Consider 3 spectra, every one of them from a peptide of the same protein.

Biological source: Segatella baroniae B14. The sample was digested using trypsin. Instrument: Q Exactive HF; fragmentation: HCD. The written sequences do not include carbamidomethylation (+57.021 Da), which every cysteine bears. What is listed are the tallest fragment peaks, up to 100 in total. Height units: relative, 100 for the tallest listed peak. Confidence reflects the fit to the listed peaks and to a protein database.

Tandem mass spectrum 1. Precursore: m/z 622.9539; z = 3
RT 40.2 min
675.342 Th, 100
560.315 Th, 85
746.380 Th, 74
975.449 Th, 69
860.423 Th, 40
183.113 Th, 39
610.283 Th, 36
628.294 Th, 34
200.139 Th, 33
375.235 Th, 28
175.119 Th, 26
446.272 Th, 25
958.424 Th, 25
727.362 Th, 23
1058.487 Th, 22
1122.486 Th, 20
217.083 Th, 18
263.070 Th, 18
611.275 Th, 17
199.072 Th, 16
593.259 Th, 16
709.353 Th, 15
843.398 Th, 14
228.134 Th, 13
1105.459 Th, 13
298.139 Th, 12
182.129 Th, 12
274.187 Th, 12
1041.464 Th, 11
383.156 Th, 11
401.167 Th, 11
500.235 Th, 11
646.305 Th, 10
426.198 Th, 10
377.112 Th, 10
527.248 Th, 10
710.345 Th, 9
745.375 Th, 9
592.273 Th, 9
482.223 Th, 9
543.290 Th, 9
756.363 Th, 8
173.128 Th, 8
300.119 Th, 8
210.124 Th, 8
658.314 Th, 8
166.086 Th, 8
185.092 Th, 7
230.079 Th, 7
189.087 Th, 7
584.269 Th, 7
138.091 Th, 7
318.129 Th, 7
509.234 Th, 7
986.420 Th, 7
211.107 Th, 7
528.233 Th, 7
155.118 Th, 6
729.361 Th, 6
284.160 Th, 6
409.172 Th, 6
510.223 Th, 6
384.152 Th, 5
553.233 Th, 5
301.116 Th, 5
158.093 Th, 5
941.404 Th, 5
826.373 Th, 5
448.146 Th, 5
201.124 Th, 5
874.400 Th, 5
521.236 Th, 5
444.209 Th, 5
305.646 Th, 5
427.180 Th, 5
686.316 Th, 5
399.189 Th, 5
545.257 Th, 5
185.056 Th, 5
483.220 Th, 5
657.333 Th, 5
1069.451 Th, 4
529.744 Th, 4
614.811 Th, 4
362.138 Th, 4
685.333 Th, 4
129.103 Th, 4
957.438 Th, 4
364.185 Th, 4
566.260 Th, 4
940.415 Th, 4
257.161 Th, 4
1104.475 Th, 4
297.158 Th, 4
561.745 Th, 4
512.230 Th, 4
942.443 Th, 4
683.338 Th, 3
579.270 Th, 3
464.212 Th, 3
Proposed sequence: QVSETTVM[+15.9949]DNADNATVR (99%)
Fragment ions: y1 175.119 | y2 274.187 | y3 375.235 | y4 446.272 | y5 560.315 | y6 675.342 | y7 746.380 | y8 860.423 | y9 975.449 | y10 1122.486 | y10^2 561.745 | y11^2 611.275 | b2 228.134 | b4 444.209 | b5 545.257 | b6 646.305 | b7 745.375 | y1-NH3 158.093 | y2-NH3 257.161 | y5-NH3 543.290 | y6-H2O 657.333 | y6-NH3 658.314 | y8-NH3 843.398 | y9-H2O 957.438 | y9-NH3 958.424 | y10-CH4SO 1058.487 | y10-H2O 1104.475 | y10-NH3 1105.459 | y10-CH4SO^2 529.744 | y10-NH3^2 553.233 | b2-H2O 210.124 | b2-NH3 211.107 | b3-H2O 297.158 | b3-NH3 298.139 | b4-H2O 426.198 | b4-NH3 427.180 | b5-H2O 527.248 | b5-NH3 528.233 | b6-H2O 628.294 | b7-H2O 727.362 | b8-H2O 874.400 | a2 200.139 | TV-CO internal 173.128 | TV-H2O internal 183.113 | SE-CO internal 189.087 | SE-H2O internal 199.072 | TV internal 201.124 | SE internal 217.083 | DN internal 230.079 | M[+15.9949]D internal 263.070 | SET-H2O internal 300.119 | DNA internal 301.116 | SET internal 318.129 | VM[+15.9949]D internal 362.138 | M[+15.9949]DN internal 377.112

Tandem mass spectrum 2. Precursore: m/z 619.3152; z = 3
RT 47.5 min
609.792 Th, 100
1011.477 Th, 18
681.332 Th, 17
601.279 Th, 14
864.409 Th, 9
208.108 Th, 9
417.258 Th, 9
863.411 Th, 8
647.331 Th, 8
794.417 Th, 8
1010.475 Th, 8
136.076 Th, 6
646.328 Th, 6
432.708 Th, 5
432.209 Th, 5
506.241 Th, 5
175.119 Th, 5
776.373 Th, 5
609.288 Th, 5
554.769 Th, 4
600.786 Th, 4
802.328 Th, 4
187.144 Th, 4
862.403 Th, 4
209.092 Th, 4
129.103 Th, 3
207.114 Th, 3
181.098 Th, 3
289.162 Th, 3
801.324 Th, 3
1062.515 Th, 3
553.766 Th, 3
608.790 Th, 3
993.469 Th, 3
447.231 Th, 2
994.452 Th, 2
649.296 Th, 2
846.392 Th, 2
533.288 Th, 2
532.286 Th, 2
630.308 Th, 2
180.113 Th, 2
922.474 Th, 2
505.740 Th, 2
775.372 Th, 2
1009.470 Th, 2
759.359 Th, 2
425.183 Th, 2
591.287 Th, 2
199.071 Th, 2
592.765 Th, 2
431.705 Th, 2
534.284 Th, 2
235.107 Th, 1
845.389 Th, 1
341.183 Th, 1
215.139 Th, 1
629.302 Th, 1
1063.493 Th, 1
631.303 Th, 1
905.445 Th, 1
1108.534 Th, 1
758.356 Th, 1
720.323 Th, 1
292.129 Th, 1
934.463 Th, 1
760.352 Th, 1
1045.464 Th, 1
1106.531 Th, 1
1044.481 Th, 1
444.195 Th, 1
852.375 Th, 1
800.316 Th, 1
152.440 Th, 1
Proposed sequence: TLKNAGYDAQIAYNSAR (99%)
Fragment ions: y1 175.119 | y4 447.231 | y6 681.332 | y7 794.417 | y8 922.474 | y10 1108.534 | y10^2 554.769 | b2 215.139 | b8 863.411 | b8^2 432.209 | b9 934.463 | b10 1062.515 | y8-NH3 905.445 | b8-NH3 846.392 | a2 187.144 | AGY internal 292.129 | imm Y 136.076 | b8^2 isotope 432.708 | b8 isotope 864.409

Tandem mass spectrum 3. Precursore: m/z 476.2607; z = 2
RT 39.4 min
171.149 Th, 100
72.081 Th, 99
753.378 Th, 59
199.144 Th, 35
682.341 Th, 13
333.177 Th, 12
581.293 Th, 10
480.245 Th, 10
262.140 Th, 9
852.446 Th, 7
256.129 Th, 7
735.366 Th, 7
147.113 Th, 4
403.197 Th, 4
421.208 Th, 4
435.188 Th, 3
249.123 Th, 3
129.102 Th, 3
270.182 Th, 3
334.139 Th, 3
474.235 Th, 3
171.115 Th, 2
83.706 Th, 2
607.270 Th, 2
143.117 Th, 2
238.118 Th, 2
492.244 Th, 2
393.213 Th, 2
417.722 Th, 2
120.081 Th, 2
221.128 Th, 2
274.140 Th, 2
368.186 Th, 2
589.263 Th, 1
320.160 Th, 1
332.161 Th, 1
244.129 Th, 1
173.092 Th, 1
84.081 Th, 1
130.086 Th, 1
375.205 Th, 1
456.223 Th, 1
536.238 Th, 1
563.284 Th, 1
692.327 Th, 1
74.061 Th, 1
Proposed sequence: VVATTFADK (99%)
Fragment ions: y1 147.113 | y2 262.140 | y3 333.177 | y4 480.245 | y5 581.293 | y6 682.341 | y7 753.378 | y8 852.446 | b2 199.144 | b3 270.182 | y1-H2O 129.102 | y1-NH3 130.086 | y2-H2O 244.129 | y5-H2O 563.284 | y7-H2O 735.366 | y7-H2O^2 368.186 | y8-H2O^2 417.722 | a2 171.149 | AT internal 173.092 | TF-CO internal 221.128 | TF internal 249.123 | ATT-H2O internal 256.129 | ATT internal 274.140 | TFA internal 320.160 | FAD internal 334.139 | ATTF internal 421.208 | TFAD internal 435.188 | imm V 72.081 | imm T 74.061 | imm K-NH3 84.081 | imm F 120.081

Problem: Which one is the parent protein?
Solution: Putative lipoprotein (PBR_1365, D8DUP2).

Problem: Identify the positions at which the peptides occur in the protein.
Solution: QVSETTVMDNADNATVR (60-76), TLKNAGYDAQIAYNSAR (110-126), VVATTFADK (131-139).

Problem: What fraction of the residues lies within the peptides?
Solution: Of the 162 residues in the protein, the peptides cover 43, or 27%.